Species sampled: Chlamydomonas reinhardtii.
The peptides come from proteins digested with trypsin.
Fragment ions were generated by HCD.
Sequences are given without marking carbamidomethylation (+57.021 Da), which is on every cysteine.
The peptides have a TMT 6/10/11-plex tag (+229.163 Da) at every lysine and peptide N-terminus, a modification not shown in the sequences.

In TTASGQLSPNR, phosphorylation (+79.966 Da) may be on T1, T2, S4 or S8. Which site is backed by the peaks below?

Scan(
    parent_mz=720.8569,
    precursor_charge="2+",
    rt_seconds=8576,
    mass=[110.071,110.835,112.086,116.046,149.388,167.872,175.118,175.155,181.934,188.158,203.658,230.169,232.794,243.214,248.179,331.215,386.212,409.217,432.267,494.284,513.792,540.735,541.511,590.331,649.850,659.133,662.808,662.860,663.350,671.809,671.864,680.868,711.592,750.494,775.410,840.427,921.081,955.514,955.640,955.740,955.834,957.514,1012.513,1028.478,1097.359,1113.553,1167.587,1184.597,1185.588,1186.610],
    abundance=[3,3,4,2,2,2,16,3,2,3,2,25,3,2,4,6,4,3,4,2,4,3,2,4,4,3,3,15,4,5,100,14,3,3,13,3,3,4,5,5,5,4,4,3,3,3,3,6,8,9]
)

The modification lies on S8, hence TTASGQLS[Phospho]PNR. Placement on S8 fits b4 at 590.331 and b6 at 775.410; placement on S4 does not. Compatible with b2 at 432.267, b4 at 590.331 and b6 at 775.410: S8. Not compatible: T2. Checked against b1 at 331.215, b2 at 432.267 and b6 at 775.410: S8 fits, no fit for T1.

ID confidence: 0.99
Matched peaks:
671.86	p-H3PO4++
230.17	intact tag
175.12	y1
775.41	b6
331.22	b1
1012.51	y10-H3PO4
386.21	y3
432.27	b2
112.09	immonium R-NH3
957.51	b8-H3PO4
590.33	b4
840.43	y8-H3PO4